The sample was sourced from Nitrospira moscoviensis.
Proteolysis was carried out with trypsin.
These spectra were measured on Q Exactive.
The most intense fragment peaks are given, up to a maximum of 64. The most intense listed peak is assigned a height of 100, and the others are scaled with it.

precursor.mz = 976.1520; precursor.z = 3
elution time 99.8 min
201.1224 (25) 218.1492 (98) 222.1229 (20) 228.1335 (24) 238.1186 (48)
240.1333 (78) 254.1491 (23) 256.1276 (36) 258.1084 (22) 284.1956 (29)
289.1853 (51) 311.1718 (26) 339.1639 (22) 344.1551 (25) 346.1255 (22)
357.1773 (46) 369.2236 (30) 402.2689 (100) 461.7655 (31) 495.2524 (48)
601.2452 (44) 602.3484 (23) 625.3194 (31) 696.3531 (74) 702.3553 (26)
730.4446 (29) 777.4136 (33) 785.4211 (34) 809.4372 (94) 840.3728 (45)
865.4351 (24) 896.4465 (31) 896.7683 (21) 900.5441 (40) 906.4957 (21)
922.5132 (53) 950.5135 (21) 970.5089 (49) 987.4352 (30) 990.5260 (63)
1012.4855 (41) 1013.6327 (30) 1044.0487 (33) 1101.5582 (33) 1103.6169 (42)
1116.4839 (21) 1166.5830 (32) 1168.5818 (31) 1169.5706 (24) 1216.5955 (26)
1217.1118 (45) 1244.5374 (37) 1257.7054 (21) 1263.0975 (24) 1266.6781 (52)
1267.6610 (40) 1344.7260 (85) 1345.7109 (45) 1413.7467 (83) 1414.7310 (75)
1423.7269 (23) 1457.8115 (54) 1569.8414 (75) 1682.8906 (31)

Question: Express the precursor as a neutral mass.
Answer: Neutral mass = 3 × (m/z − 1.00728) = 2925.434 Da.

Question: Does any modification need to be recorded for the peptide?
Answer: Yes, cyclisation to pyroglutamate on the N-terminus.

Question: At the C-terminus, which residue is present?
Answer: Lysine, written K.

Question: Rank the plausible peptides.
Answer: [Gln->pyro-Glu]-QKPSATEDFEQLGVFYLGRPYDLAAK - 0.99

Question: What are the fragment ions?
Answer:
mz,ion
218.15,y2
289.19,y3
402.27,y4
777.41,y7
990.53,y9
1103.62,y10
1266.68,y11
1413.75,y12
1569.84,y14
785.42,y14²⁺
970.51,y17²⁺
1044.05,y18²⁺
1101.56,y19²⁺
1216.60,y21²⁺
896.45,y24³⁺
240.13,b2
495.25,b5
840.37,b8
987.44,b9
1116.48,b10
1244.54,b11
1263.10,b22²⁺
201.12,y2-NH3
222.12,b2-H2O
238.12,internal-PSA-H2O
256.13,internal-PSA
258.11,internal-EQ
346.13,internal-TED
357.18,internal-PSAT
601.25,internal-PSATED